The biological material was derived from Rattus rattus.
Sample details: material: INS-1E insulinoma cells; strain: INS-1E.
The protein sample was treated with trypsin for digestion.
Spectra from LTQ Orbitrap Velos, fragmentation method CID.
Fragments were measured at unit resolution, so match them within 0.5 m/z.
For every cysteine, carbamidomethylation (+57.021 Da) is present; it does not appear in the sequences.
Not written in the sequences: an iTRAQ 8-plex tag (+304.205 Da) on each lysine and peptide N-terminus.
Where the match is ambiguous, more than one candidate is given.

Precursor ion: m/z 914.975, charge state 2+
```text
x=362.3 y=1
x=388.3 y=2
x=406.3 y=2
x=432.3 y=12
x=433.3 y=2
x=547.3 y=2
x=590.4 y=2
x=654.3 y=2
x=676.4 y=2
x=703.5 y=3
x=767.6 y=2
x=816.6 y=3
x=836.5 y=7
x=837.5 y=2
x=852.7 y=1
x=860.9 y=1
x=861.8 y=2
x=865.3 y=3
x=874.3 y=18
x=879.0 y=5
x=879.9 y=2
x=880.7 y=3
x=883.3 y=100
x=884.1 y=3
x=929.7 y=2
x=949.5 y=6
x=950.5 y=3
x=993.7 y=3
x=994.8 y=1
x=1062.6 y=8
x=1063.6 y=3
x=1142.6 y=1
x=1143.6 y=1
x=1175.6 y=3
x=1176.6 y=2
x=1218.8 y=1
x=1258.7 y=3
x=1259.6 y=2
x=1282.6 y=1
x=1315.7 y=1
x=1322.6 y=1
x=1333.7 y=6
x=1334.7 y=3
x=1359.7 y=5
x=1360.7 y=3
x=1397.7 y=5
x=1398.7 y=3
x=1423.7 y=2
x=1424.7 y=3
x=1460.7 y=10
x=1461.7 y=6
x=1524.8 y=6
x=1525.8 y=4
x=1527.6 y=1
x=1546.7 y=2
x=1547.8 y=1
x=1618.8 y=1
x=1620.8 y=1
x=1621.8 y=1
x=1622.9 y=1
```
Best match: TTM(ox)ILLCEDGSLR
Confidence: confident, 99%
Modified residues: oxidation on M3 | Chemical formula: C69[13C]7H133N20[15N]O26S2 | Calculated mass: 1827.9377 Da | Measured neutral mass: 1827.935 Da | Stretches of unproven order: T2-M3, C7-E8, G10-R13
Matched peaks:
- 432.3: y4
- 547.3: y5
- 836.5: y7
- 949.5: y8
- 1062.6: y9
- 1175.6: y10
- 1423.7: y12
- 406.3: b1
- 654.3: b3
- 767.6: b4
- 880.7: b5
- 993.7: b6
- 1397.7: b9
- 703.5: y12-H2O++
- 1524.8: b11-NH3
- 433.3: y4 isotope
- 837.5: y7 isotope
- 950.5: y8 isotope
- 994.8: b6 isotope
- 1063.6: y9 isotope
- 1176.6: y10 isotope
- 1398.7: b9 isotope
- 1525.8: b11-NH3 isotope